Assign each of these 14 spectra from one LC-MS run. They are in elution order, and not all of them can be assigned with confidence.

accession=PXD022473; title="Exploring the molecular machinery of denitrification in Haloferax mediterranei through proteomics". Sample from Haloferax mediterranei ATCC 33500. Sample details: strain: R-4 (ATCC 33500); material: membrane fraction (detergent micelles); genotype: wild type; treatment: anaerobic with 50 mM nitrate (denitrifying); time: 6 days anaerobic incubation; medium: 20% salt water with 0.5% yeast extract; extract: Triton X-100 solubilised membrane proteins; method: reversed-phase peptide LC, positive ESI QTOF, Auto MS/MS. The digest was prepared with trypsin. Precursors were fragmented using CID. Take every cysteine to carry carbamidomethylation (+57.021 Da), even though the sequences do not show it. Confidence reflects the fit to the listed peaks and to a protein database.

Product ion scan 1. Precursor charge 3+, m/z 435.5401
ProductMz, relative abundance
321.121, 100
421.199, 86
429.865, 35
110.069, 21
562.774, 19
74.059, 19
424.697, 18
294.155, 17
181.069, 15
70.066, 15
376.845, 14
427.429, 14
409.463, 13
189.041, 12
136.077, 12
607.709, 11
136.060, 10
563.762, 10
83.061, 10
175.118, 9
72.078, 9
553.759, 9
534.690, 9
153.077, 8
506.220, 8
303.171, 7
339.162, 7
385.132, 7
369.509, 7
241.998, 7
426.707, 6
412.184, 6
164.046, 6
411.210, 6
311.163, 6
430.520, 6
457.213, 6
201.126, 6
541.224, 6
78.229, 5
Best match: unknown

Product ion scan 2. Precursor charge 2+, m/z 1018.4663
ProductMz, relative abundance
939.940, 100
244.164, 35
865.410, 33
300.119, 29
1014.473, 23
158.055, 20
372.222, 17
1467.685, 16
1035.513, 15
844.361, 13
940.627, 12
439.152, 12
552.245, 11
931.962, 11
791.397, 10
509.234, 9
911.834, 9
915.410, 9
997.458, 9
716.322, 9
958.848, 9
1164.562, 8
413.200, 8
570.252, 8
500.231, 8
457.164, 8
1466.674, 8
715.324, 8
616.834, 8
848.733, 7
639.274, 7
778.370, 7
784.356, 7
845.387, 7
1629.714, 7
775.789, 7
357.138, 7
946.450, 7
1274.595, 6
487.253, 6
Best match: [+43.0058]-NPDSLSSQEAVSYQDQPK
Match probability: 0.90
Other candidates: none
Explained peaks: 158.055 -> b1, 244.164 -> y2, 300.119 -> int(PDS), 372.222 -> y3, 413.200 -> int(PDSL), 439.152 -> b4-H2O, 457.164 -> b4, 487.253 -> y4, 500.231 -> int(PDSLS), 552.245 -> b5-H2O, 570.252 -> b5, 639.274 -> b6-H2O, 778.370 -> y6, 865.410 -> y7, 939.940 -> y17++, 946.450 -> y8-H2O, 1035.513 -> y9, 1164.562 -> y10, 1274.595 -> y11-H2O, 1466.674 -> y13

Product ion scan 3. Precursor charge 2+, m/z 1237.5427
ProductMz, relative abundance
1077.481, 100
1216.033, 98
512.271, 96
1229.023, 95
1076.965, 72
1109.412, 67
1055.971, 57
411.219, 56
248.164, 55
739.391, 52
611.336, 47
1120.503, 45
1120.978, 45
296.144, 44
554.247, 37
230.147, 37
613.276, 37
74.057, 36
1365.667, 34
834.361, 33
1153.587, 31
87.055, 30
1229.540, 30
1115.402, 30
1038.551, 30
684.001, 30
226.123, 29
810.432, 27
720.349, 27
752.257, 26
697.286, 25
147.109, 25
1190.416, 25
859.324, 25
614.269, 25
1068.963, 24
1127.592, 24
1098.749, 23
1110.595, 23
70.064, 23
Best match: SFSPQTADDCPDDGK[+43.0058]AQVTYTK
Match probability: 0.90
Other candidates: none
Explained peaks: 70.064 -> imm(P), 230.147 -> y2-H2O, 248.164 -> y2, 411.219 -> y3, 512.271 -> y4, 611.336 -> y5, 739.391 -> y6, 810.432 -> y7, 834.361 -> b8, 1038.551 -> y9, 1076.965 -> y19++, 1109.412 -> b10, 1120.503 -> y20++, 1153.587 -> y10, 1229.023 -> parent-NH3++, 1365.667 -> y12

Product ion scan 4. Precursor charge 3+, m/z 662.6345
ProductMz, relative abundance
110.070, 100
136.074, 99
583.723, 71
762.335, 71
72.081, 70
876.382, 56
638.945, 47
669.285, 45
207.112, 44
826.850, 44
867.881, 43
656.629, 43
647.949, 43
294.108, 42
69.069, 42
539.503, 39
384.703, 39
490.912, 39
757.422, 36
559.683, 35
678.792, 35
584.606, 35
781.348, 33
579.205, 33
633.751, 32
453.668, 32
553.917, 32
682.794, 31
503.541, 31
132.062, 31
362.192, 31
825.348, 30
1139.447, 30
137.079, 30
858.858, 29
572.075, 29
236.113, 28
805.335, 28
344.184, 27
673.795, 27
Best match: AYVEDNDIHAVVMGTTGR with a potassium ion in place of a proton (+37.956 Da) (unlocalised)
Match probability: 0.40
Other candidates: something else (0.60)
Explained peaks: 72.081 -> imm(V), 110.070 -> imm(H), 136.074 -> imm(Y), 137.079 -> imm(Y) isotope, 207.112 -> a2, 583.723 -> b10++, 638.945 -> y17+++, 656.629 -> parent-H2O+++, 682.794 -> b12++, 762.335 -> y14++, 826.850 -> y15++, 876.382 -> y16++

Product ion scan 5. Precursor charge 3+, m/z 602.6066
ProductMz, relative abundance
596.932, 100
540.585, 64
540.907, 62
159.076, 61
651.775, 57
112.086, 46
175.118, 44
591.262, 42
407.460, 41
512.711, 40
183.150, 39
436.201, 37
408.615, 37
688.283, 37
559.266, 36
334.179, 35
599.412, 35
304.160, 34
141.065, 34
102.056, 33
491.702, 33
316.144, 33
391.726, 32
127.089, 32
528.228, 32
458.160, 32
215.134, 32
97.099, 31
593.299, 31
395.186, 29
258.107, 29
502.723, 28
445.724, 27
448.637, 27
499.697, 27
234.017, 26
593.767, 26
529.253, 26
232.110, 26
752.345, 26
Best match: not identified

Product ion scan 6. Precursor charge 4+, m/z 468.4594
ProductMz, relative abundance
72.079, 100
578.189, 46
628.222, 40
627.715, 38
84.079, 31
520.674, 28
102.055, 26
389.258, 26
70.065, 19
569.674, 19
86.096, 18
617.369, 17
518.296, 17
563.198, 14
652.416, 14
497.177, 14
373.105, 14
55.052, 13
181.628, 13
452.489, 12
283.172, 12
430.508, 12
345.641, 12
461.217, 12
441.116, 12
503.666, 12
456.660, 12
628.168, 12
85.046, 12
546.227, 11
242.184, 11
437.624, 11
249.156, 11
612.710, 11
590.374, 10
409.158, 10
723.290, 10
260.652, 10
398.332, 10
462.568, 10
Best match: KLFEVVDSGGWSEHNE + a potassium ion in place of a proton (+37.956 Da) (site open)
Match probability: 0.40
Other candidates: something else (0.60)
Explained peaks: 72.079 -> imm(V), 84.079 -> imm(K-NH3), 86.096 -> imm(L/I), 102.055 -> imm(E), 242.184 -> b2, 389.258 -> b3, 441.116 -> int(WSE[+37.9559]), 518.296 -> b4, 520.674 -> y9++, 569.674 -> y10-NH3++, 578.189 -> y10++, 617.369 -> b5, 627.715 -> y11++, 628.222 -> y11++ isotope

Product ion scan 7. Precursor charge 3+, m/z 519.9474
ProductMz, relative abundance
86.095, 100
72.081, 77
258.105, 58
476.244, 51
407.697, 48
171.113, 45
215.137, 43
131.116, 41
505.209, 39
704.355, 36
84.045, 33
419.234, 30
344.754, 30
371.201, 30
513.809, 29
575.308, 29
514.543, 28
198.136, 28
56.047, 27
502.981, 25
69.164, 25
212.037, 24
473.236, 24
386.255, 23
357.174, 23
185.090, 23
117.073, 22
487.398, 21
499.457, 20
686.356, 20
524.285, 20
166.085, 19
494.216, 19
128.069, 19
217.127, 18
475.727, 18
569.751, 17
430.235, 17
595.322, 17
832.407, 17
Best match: [+43.0058]-ELAQKIQEVATER
Match probability: 0.30
Other candidates: ELAQK[+43.0058]IQEVATER (0.05); something else (0.65)
Positional isomers that this scan does not fully resolve.
Explained peaks for the first candidate: 72.081 -> imm(V), 84.045 -> imm(E-H2O), 86.095 -> imm(L/I), 357.174 -> b3, 407.697 -> y7-H2O++, 476.244 -> y4, 575.308 -> y5, 595.322 -> b5-H2O, 686.356 -> y6-H2O, 704.355 -> y6, 832.407 -> y7

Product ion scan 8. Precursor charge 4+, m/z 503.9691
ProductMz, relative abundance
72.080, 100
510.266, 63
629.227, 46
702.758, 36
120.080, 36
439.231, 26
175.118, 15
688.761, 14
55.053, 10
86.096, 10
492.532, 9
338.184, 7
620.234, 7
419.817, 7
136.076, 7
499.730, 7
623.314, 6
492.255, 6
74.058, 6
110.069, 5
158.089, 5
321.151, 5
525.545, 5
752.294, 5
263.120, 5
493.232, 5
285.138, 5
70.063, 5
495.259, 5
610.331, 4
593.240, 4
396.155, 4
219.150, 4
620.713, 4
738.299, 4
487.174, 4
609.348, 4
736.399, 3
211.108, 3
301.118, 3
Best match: FHNGEEFTAADFVATYR, carrying a calcium ion in place of two protons (+37.947 Da) at an undetermined site
Match probability: 0.40
Other candidates: something else (0.60)
Explained peaks: 72.080 -> imm(V), 110.069 -> imm(H), 120.080 -> imm(F), 136.076 -> imm(Y), 158.089 -> y1-NH3, 175.118 -> y1, 285.138 -> b2, 321.151 -> y2-NH3, 338.184 -> y2, 439.231 -> y3, 492.255 -> y4-H2O, 493.232 -> y4-NH3, 510.266 -> y4, 620.234 -> b11-H2O++, 620.713 -> b11-NH3++, 629.227 -> b11++, 702.758 -> b12++, 752.294 -> b13++

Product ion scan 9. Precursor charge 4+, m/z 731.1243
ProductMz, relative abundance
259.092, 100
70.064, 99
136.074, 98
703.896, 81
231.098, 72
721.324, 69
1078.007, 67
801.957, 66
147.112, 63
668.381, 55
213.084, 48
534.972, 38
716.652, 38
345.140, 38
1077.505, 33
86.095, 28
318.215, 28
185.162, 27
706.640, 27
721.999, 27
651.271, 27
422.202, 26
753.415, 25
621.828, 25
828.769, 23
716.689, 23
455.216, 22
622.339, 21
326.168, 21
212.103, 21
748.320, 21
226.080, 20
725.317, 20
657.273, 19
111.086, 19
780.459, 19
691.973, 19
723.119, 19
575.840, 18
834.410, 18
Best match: EEYPDIEVTENPVAGGAGQNLHAVIK[+43.0058]K
Match probability: 0.35
Other candidates: EEYPDIEVTENPVAGGAGQNLHAVIKK[+43.0058] (0.05); something else (0.60)
Positional isomers that this scan does not fully resolve.
Explained peaks for the first candidate: 70.064 -> imm(P), 86.095 -> imm(L/I), 136.074 -> imm(Y), 147.112 -> y1, 212.103 -> int(NP), 231.098 -> a2, 259.092 -> b2, 318.215 -> y2, 326.168 -> int(PDI), 345.140 -> int(TEN), 455.216 -> int(PDIE), 534.972 -> y16+++, 575.840 -> y10++, 668.381 -> y13++, 703.896 -> y14++, 801.957 -> y16++

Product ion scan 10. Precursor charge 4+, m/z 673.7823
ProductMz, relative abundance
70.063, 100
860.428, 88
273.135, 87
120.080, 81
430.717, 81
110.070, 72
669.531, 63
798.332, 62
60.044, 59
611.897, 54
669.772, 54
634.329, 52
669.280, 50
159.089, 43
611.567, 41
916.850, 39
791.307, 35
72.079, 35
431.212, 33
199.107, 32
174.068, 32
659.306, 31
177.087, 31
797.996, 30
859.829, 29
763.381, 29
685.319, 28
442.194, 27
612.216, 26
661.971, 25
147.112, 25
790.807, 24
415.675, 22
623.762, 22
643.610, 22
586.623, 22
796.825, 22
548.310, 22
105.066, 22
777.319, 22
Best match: NWWSEHDGSWTVGHDPESQLMR plus a potassium ion in place of a proton (+37.956 Da), site not determined
Match probability: 0.40
Other candidates: something else (0.60)
Explained peaks: 60.044 -> imm(S), 70.063 -> imm(P), 72.079 -> imm(V), 110.070 -> imm(H), 273.135 -> a2, 430.717 -> y7++, 442.194 -> int(PESQ), 611.567 -> b15+++, 611.897 -> b15+++ isotope, 634.329 -> y5, 669.280 -> parent-H2O++++, 669.531 -> parent-NH3++++, 685.319 -> y12++, 763.381 -> y6, 790.807 -> b13++, 791.307 -> b13++ isotope, 797.996 -> y20+++, 798.332 -> y20+++ isotope, 860.428 -> y7, 916.850 -> b15++

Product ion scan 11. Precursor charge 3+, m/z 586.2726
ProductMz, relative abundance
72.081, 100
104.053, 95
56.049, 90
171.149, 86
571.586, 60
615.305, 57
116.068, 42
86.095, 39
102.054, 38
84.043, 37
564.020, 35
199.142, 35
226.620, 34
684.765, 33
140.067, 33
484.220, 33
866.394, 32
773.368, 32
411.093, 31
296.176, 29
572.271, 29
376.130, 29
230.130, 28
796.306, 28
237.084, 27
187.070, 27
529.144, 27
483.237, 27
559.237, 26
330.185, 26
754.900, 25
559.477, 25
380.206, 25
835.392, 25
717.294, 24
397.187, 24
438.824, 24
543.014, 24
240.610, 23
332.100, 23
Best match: VVMFQGMEGYDDIRP
Match probability: 0.60
Other candidates: something else (0.40)
Explained peaks: 72.081 -> imm(V), 84.043 -> imm(E-H2O), 86.095 -> imm(L/I), 102.054 -> imm(E), 104.053 -> imm(M), 116.068 -> y1, 171.149 -> a2, 199.142 -> b2, 330.185 -> b3, 615.305 -> y5, 835.392 -> y7

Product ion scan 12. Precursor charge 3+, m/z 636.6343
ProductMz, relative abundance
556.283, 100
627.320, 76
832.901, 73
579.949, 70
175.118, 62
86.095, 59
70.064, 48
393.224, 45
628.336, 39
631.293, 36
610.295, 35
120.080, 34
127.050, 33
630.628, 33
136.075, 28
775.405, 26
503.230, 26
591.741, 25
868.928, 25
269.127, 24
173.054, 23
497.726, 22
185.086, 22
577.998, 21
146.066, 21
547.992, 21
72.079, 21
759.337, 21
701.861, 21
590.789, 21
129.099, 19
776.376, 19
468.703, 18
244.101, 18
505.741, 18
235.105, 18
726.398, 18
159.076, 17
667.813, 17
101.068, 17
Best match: GDADFALIQNDVAYFAR, carrying a sodium ion in place of a proton (+21.982 Da) at an undetermined site
Match probability: 0.90
Other candidates: none
Explained peaks: 72.079 -> imm(V), 86.095 -> imm(L/I), 120.080 -> imm(F), 136.075 -> imm(Y), 173.054 -> b2, 175.118 -> y1, 235.105 -> int(AY), 393.224 -> y3, 556.283 -> y4, 610.295 -> y5-NH3, 627.320 -> y5, 630.628 -> parent-H2O+++, 701.861 -> y12++, 726.398 -> y6, 775.405 -> y13++, 832.901 -> y14++

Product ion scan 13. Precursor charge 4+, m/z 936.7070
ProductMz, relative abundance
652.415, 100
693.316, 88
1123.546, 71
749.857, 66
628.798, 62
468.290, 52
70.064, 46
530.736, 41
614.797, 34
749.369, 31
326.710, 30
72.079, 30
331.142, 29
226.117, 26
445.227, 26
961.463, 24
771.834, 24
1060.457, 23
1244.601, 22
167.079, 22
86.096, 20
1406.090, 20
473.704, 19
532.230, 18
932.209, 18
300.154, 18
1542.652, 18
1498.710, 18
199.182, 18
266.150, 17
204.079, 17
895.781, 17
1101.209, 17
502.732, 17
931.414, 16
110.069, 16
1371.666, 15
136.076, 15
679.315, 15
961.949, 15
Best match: HAVHPGESMGGPVELPQVWAFSADDGDPSVPGPILR plus a sodium ion in place of a proton (+21.982 Da), site not determined
Match probability: 0.40
Other candidates: something else (0.60)
Explained peaks: 70.064 -> imm(P), 72.079 -> imm(V), 86.096 -> imm(L/I), 110.069 -> imm(H), 226.117 -> int(PQ), 300.154 -> b6++, 326.710 -> y6++, 445.227 -> b4, 468.290 -> y9++, 473.704 -> b9++, 530.736 -> b11++, 628.798 -> b13++, 652.415 -> y6, 693.316 -> b14++, 749.857 -> b15++, 932.209 -> parent-H2O++++, 961.463 -> y18++, 1060.457 -> b11, 1123.546 -> y21++, 1244.601 -> y12, 1498.710 -> b15

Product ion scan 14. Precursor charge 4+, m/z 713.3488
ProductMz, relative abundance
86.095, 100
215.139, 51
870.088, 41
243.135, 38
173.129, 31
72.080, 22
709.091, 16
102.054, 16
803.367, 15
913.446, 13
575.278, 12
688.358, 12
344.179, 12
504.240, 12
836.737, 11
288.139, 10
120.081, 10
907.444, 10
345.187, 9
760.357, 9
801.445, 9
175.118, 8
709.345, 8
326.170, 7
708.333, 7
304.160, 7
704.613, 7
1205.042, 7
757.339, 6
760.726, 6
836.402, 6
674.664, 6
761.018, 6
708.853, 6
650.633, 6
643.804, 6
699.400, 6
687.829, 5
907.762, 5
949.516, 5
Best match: LETVESELHDIAVEEGEFLLAAEER, carrying a sodium ion in place of a proton (+21.982 Da) at an undetermined site
Match probability: 0.40
Other candidates: something else (0.60)
Explained peaks: 72.080 -> imm(V), 86.095 -> imm(L/I), 102.054 -> imm(E), 120.081 -> imm(F), 175.118 -> y1, 215.139 -> a2, 243.135 -> b2, 288.139 -> y5++, 304.160 -> y2, 326.170 -> b3-H2O, 344.179 -> b3, 504.240 -> y4, 575.278 -> y5, 650.633 -> y17+++, 688.358 -> y6, 708.853 -> parent-H2O++++, 709.091 -> parent-NH3++++, 709.345 -> parent-NH3++++ isotope, 760.357 -> y20+++, 801.445 -> y7, 803.367 -> y21+++, 836.402 -> y22+++, 836.737 -> y22+++ isotope, 870.088 -> y23+++